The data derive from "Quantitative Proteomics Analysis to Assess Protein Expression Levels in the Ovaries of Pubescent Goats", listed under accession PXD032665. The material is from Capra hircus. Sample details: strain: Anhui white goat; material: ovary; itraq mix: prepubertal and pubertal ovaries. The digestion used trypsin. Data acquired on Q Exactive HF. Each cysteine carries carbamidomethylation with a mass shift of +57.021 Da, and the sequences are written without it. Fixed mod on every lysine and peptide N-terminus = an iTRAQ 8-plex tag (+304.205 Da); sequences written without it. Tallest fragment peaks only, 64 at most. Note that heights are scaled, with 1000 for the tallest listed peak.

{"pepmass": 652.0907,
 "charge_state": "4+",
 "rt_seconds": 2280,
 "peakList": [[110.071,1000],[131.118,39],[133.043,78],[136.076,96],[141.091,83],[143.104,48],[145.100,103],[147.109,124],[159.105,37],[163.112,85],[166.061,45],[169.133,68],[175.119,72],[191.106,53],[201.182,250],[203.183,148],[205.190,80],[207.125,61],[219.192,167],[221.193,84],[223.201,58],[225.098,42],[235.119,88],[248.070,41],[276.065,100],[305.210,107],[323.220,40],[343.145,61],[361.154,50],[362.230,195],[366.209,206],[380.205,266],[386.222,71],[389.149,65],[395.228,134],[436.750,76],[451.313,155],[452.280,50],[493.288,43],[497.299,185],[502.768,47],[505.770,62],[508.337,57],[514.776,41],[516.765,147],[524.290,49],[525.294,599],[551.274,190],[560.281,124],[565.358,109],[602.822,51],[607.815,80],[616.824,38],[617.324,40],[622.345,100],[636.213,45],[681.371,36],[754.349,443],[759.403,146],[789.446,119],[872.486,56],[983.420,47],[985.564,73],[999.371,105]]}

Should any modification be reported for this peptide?
Nope.

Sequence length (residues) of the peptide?
17 residues in total.

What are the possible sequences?
  GYPHLCSICDLPVHSNK	0.99

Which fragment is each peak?
110.071 imm(H), 133.043 imm(C(cam)), 136.076 imm(Y), 225.098 int HS, 235.119 int PH, 248.070 int CS, 276.065 int CD, 305.210 intact tag, 361.154 int LCS, 362.230 b1, 380.205 b4^2, 386.222 y4-H2O^2, 395.228 y4^2, 436.750 b5^2, 451.313 y1, 493.288 y6^2, 497.299 a2, 516.765 b6^2, 525.294 b2, 551.274 b7-H2O^2, 560.281 b7^2, 565.358 y2, 607.815 b8-H2O^2, 616.824 b8^2, 617.324 b8^2 isotope, 622.345 b3, 754.349 b10^2, 759.403 b4, 789.446 y4, 872.486 b5, 985.564 y6

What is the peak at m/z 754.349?
The ion b10^2 accounts for m/z 754.349: the first 10 residues (GYPHLCSICD), charge 2+.